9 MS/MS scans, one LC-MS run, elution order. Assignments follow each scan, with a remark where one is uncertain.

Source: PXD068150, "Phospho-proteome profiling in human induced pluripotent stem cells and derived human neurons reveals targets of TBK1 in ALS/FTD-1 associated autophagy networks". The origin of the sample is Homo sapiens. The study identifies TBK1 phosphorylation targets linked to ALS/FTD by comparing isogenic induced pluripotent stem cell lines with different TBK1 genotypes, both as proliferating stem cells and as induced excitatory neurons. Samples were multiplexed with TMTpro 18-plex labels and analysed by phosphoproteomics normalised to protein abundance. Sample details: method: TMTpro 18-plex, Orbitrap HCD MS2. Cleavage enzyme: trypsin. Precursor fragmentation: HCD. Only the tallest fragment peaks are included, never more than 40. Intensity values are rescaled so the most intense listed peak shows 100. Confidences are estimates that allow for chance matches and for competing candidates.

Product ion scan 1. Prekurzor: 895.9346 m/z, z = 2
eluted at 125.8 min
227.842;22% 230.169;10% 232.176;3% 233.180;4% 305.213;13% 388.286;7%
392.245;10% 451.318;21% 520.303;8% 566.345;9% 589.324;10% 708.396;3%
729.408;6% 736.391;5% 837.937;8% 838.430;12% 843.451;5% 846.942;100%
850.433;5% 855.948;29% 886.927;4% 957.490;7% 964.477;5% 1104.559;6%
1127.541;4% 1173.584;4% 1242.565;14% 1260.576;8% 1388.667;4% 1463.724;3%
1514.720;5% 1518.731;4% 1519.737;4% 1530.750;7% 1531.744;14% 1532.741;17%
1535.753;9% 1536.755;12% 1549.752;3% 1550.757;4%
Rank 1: [TMTpro]-SQS[Phospho]FNNYDK[TMTpro] - firm, 99%
Mods: a TMTpro tag on the N-terminus, phosphorylation on S3 and a TMTpro tag on K9; Residues whose order the peaks leave open: none
Ion assignments:
451.318  y1
566.345  y2
729.408  y3
843.451  y4
957.490  y5
1104.559  y6
392.245  b1
520.303  b2
1173.584  y7-H3PO4
589.324  b3-H3PO4
736.391  b4-H3PO4
850.433  b5-H3PO4
964.477  b6-H3PO4
1127.541  b7-H3PO4
1242.565  b8-H3PO4
846.942  p-H3PO4^2
886.927  p-H2O^2
305.213  tag ion

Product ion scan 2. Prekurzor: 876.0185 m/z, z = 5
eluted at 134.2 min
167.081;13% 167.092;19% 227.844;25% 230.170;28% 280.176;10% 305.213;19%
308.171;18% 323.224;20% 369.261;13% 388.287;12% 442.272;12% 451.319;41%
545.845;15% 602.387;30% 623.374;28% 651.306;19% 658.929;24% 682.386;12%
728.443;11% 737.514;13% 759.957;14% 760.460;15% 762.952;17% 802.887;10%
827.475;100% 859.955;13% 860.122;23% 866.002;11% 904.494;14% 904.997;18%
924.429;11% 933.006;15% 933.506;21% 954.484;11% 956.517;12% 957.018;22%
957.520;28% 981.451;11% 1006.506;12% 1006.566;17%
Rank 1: [TMTpro]-K[TMTpro]PQQLISDC[Carbamidomethyl]EGPSAS[Phospho]ENGDASEEDHPQVC[Carbamidomethyl]AK[TMTpro] - speculative, 35% or [TMTpro]-K[TMTpro]PQQLISDC[Carbamidomethyl]EGPS[Phospho]ASENGDASEEDHPQVC[Carbamidomethyl]AK[TMTpro] - speculative, 25% or [TMTpro]-K[TMTpro]PQQLISDC[Carbamidomethyl]EGPSASENGDAS[Phospho]EEDHPQVC[Carbamidomethyl]AK[TMTpro] - speculative, 25%
Same sequence; the site is what is uncertain.
Ion assignments under the best match:
451.319  y1
682.386  y3
1006.566  y6
737.514  b1
369.261  b1^2
545.845  b4^2
602.387  b5^2
658.929  b6^2
759.957  b8^2
904.494  b10^2
933.006  b11^2
305.213  tag ion
760.460  b8^2 13C
904.997  b10^2 13C
933.506  b11^2 13C

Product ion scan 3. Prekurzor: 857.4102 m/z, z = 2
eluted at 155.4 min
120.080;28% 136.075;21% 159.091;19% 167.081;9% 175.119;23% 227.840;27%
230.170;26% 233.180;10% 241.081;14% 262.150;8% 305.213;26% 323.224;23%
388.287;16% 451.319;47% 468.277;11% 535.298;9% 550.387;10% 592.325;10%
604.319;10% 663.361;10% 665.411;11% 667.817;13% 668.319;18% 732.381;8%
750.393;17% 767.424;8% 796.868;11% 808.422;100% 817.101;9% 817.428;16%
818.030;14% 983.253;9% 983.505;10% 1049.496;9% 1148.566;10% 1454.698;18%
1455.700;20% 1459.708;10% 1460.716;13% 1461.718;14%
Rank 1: [TMTpro]-YVGVSSDS[Phospho]VGGFR - fair, 75% or [TMTpro]-YVGVSS[Phospho]DSVGGFR - speculative, 10% or [TMTpro]-YVGVS[Phospho]SDSVGGFR - speculative, 10%
Same sequence; the site is what is uncertain.
Ion assignments under the best match:
175.119  y1
535.298  y5
468.277  b1
604.319  y6-H3PO4
1049.496  y11-H3PO4
1148.566  y12-H3PO4
808.422  p-H3PO4^2
120.080  imm F
136.075  imm Y
305.213  tag ion

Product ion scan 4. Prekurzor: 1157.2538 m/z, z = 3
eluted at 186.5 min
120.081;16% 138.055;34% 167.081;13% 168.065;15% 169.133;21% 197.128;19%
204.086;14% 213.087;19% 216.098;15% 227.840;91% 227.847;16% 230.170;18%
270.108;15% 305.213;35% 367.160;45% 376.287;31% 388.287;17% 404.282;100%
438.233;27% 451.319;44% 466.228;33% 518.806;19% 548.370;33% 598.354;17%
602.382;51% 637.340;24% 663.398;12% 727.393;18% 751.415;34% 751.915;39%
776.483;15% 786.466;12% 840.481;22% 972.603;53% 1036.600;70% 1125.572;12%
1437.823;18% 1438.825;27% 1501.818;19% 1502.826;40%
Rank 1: [TMTpro]-VPTPSS[Phospho]VASAETNSQQPGPDVPVLEM[Oxidation]K[TMTpro] - fair, 70% or [TMTpro]-VPTPSSVAS[Phospho]AETNSQQPGPDVPVLEM[Oxidation]K[TMTpro] - speculative, 10% or something unlisted - speculative, 20%
Same sequence; the site is what is uncertain.
Ion assignments under the best match:
451.319  y1
598.354  y2
727.393  y3
840.481  y4
1036.600  y6
518.806  y6^2
1501.818  y11
751.415  y11^2
404.282  b1
602.382  b3
786.466  b5
663.398  y3-CH4SO
776.483  y4-CH4SO
972.603  y6-CH4SO
1437.823  y11-CH4SO
376.287  a1
270.108  internal GPD
367.160  internal PGPD
466.228  internal PGPDV
305.213  tag ion
751.915  y11^2 13C
1438.825  y11-CH4SO 13C

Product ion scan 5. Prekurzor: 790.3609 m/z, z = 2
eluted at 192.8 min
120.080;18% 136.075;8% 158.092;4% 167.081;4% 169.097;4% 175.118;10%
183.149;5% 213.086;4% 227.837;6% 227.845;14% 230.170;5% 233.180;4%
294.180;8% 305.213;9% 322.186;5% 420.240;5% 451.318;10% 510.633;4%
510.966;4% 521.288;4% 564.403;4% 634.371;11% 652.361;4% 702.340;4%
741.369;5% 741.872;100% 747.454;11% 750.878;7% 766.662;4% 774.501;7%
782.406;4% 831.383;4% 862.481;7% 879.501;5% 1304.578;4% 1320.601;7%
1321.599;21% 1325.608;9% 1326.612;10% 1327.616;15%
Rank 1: [TMTpro]-FAEEFYS[Phospho]FR - fair, 65% or [TMTpro]-FAEEFY[Phospho]SFR - speculative, 25%
Same sequence; the site is what is uncertain.
Ion assignments under the best match:
175.118  y1
322.186  y2
652.361  b3
158.092  y1-NH3
741.369  p-H3PO4^2
120.080  imm F
136.075  imm Y
305.213  tag ion

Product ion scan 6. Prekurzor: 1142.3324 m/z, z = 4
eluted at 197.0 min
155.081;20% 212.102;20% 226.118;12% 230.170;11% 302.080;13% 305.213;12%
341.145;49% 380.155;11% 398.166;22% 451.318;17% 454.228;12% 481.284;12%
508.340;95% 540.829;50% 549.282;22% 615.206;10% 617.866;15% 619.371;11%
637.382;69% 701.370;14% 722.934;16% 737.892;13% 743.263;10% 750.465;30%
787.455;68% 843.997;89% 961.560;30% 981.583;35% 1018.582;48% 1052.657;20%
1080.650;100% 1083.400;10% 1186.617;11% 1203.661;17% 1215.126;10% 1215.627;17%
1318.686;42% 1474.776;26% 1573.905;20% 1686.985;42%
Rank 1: [TMTpro]-EDK[TMTpro]VPGPLEIPS[Phospho]GM[Oxidation]EDAGPGADIIGVNGQGPNLEGK[TMTpro] - good, 90%
Mods: a TMTpro tag on the N-terminus, a TMTpro tag on K3, phosphorylation on S12, oxidation on M14 and a TMTpro tag on K36; Residues whose order the peaks leave open: E1-D2, P5-G6, P7-L8, P11-N27, G28-Q29, P31-N32
Ion assignments:
451.318  y1
508.340  y2
637.382  y3
750.465  y4
961.560  y6
481.284  y6^2
1018.582  y7
1203.661  y9
549.282  b2
981.583  b3
1080.650  b4
540.829  b4^2
617.866  b6^2
722.934  b8^2
1573.905  b9
787.455  b9^2
1686.985  b10
843.997  b10^2
619.371  y3-H2O
1215.126  b18-H3PO4^2
1052.657  a4
155.081  internal PG
212.102  internal PN
226.118  internal AGP
341.145  internal DAGP
454.228  internal PNLE
305.213  tag ion
1215.627  b18-H3PO4^2 13C

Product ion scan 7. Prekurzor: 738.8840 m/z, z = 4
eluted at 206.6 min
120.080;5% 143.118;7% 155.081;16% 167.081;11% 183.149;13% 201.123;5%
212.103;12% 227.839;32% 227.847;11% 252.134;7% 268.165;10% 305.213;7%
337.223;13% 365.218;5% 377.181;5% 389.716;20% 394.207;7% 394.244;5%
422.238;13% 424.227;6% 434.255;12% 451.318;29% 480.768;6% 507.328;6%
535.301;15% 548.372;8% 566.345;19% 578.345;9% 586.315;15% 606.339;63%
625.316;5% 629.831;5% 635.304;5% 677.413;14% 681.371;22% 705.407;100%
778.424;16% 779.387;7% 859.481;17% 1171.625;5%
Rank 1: [TMTpro]-ETAVPGPLGIEDISPNLS[Phospho]PDDK[TMTpro] - firm, 99%
Mods: a TMTpro tag on the N-terminus, phosphorylation on S18 and a TMTpro tag on K22; Residues whose order the peaks leave open: P5-G6, P7-S14, P15-S18
Ion assignments:
451.318  y1
566.345  y2
681.371  y3
778.424  y4
389.716  y4^2
635.304  y8^2
434.255  b1
535.301  b2
606.339  b3
705.407  b4
859.481  b6
424.227  y5-H3PO4^2
480.768  y6-H3PO4^2
1171.625  y8-H3PO4
586.315  y8-H3PO4^2
629.831  y9-H3PO4^2
578.345  a3
677.413  a4
155.081  internal PG
201.123  internal IS
212.103  internal PN
252.134  internal PGP
268.165  internal AVP
365.218  internal PGPL
422.238  internal PGPLG
625.316  internal PLGIED
305.213  tag ion

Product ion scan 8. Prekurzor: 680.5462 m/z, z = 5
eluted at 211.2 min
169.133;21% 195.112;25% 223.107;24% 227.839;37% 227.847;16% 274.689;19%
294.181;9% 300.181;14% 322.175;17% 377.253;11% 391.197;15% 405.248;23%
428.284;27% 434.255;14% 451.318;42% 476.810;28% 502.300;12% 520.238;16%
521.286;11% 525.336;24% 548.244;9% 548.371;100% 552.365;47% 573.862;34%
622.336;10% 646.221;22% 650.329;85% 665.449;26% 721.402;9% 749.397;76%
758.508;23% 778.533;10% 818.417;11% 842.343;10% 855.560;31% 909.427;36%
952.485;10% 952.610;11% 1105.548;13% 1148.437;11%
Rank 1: [TMTpro]-ESEVC[Carbamidomethyl]PVPTNS[Phospho]PS[Phospho]PPPLPPPPPLPK[TMTpro] - fair, 75% or [TMTpro]-ESEVC[Carbamidomethyl]PVPT[Phospho]NS[Phospho]PSPPPLPPPPPLPK[TMTpro] - speculative, 10% or [TMTpro]-ESEVC[Carbamidomethyl]PVPT[Phospho]NSPS[Phospho]PPPLPPPPPLPK[TMTpro] - speculative, 10%
Same sequence; the site is what is uncertain.
Ion assignments under the best match:
451.318  y1
548.371  y2
274.689  y2^2
758.508  y4
855.560  y5
428.284  y5^2
952.610  y6
476.810  y6^2
525.336  y7^2
573.862  y8^2
434.255  b1
521.286  b2
650.329  b3
749.397  b4
909.427  b5
1105.548  b7
622.336  a3
721.402  a4
195.112  internal PP
294.181  internal PVP
405.248  internal PPPL
502.300  internal PPPLP

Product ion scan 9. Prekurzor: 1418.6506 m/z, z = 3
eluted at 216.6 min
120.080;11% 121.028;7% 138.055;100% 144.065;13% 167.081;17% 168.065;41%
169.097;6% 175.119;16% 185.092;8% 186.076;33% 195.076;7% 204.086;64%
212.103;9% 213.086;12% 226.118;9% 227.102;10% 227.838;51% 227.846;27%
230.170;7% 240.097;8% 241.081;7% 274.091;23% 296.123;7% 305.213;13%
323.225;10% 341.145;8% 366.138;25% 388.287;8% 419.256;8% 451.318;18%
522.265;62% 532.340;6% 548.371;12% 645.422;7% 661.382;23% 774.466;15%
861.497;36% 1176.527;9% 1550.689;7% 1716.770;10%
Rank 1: [TMTpro]-NLELSPEGEEQESLLQPDQPS[Phospho]PEFTFQYDPSYR - tentative, 60% or [TMTpro]-NLELSPEGEEQES[Phospho]LLQPDQPSPEFTFQYDPSYR - speculative, 25% or something unlisted - speculative, 15%
Same sequence; the site is what is uncertain.
Ion assignments under the best match:
175.119  y1
522.265  y4
1176.527  y9
419.256  b1
532.340  b2
661.382  b3
774.466  b4
861.497  b5
341.145  internal QPD
120.080  imm F
305.213  tag ion